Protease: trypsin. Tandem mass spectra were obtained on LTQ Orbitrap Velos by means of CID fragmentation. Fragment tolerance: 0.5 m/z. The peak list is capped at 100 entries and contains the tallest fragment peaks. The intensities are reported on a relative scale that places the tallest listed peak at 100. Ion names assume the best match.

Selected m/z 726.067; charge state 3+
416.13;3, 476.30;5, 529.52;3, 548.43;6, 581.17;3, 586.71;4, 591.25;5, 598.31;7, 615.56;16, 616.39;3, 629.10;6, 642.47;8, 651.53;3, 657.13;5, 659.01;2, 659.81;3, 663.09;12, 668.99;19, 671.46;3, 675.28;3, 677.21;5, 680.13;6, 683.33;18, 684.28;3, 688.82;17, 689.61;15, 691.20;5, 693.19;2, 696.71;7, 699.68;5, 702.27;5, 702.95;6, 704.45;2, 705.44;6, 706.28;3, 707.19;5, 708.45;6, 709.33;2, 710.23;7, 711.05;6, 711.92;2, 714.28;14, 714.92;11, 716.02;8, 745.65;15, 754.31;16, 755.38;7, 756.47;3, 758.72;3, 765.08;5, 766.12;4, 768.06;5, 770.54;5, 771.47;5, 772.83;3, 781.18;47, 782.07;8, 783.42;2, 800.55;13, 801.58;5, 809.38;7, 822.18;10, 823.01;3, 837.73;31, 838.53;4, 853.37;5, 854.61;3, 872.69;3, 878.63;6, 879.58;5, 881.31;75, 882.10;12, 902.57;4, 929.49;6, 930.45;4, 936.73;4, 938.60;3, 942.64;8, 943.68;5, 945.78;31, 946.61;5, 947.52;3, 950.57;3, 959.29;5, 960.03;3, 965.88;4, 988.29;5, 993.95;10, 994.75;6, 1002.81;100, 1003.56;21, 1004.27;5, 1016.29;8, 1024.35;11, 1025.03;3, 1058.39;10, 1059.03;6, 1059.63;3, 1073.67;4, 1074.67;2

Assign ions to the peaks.
y6: 642.47
y8: 800.55
y14++: 745.65
y15++: 781.18
y16++: 837.73
y17++: 881.31
y18++: 945.78
y19++: 1002.81
y19+++: 668.99
b4: 416.13
y12++ or b12-H2O++: 615.56
b13++ or y13++: 688.82
y8 isotope: 801.58

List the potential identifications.
1) ATNESIALFGDKEASGIVLLK (0.99)

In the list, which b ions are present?
b4.

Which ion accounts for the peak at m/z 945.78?
Peak m/z 945.78 -> y18++: the last 18 residues (ESIALFGDKEASGIVLLK), charge 2+.